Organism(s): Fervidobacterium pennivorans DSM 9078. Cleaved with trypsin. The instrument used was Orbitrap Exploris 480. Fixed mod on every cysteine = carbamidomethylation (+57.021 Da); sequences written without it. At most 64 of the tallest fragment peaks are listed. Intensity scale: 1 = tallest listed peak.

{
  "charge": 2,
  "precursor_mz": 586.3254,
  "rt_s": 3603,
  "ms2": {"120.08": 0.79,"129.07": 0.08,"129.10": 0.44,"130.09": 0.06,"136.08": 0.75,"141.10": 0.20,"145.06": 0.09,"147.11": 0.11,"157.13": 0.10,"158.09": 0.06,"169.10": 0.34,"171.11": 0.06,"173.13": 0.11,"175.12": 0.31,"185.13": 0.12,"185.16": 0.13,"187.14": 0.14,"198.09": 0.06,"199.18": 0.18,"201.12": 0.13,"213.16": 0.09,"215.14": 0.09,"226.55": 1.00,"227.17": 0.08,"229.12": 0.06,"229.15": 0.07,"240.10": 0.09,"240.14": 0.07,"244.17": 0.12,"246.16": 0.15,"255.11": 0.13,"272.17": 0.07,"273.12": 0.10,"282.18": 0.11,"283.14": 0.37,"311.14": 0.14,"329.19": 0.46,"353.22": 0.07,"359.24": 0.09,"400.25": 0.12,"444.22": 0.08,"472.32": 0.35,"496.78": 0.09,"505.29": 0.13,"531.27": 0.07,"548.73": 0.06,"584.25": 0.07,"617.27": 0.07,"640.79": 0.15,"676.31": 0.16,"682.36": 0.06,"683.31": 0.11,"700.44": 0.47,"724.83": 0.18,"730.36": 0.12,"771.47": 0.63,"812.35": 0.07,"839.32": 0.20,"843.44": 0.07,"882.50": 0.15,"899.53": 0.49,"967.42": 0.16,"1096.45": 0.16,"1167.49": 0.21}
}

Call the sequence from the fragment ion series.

Precursor m/z 586.3254 at 2+ works out to 1170.636 Da neutral mass.

From a start of water plus a proton (19.018), the y ions read from the C-terminal end:
y1 175.12: +156.10 = R
y2 246.16: +71.04 = A
y3 359.24: +113.08 = L/I
y4 472.32: +113.08 = L/I
y6 700.44: +228.12 = a gap, perhaps D + L/I, or E + V
y7 771.47: +71.03 = A
y8 899.53: +128.06 = Q
Spacing between the final y ion and MH+: 272.11 = an unresolved gap

b series, N-terminal residue first, counted from a proton (1.007):
b2 145.06: +144.05 = a gap, perhaps G + S
b3 273.12: +128.06 = Q

These steps get as far as (144.05 Da)QQA(228.12 Da)LLAR, leaving the gaps open. L is written for L/I.

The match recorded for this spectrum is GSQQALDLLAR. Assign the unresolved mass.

GS weighs 144.053, for the gap of 144.05.
LD weighs 228.111, for the gap of 228.12.
Whole peptide: calculated 1170.636 Da, measured 1170.636.

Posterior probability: 99%
Peak identities: 175.12 is y(1), 246.16 is y(2), 359.24 is y(3), 472.32 is y(4), 700.44 is y(6), 771.47 is y(7), 899.53 is y(8), 145.06 is b(2), 273.12 is b(3), 158.09 is y(1)-NH3, 882.50 is y(8)-NH3, 505.29 is y(9)-H2O 2+, 255.11 is b(3)-H2O, 683.31 is b(7)-NH3